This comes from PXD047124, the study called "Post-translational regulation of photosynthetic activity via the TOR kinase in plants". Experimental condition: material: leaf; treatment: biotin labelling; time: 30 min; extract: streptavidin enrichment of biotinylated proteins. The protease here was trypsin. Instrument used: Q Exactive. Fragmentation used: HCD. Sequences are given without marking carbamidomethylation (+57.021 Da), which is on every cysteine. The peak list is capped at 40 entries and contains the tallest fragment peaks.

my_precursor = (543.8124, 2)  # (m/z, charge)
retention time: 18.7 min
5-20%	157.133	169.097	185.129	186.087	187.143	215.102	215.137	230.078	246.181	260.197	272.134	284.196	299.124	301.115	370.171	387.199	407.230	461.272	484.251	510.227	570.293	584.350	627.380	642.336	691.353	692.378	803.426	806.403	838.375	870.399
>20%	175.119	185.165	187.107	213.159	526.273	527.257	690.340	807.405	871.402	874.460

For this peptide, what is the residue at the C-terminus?
K, that is, lysine.

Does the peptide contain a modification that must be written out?
Modifications to report: none.

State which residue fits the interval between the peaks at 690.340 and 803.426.
A residue mass of 113.084, that of leucine or isoleucine (L/I), matches the observed gap of 113.086.

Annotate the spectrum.
y2 +VK at 246.18, y5 +TGG at 461.27, y7 +ND at 690.34, y8 +I at 803.43, y9 +A at 874.46, b2 +VI at 213.16, b3 +A at 284.20, a2 at 185.17

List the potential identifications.
VIAINDTGGVK (near certain, 99%)

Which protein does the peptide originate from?
Glyceraldehyde-3-phosphate dehydrogenase A, chloroplastic (GAPA, P09043, Nicotiana tabacum), residues 86 to 96; number of other genes with the same peptide: 3.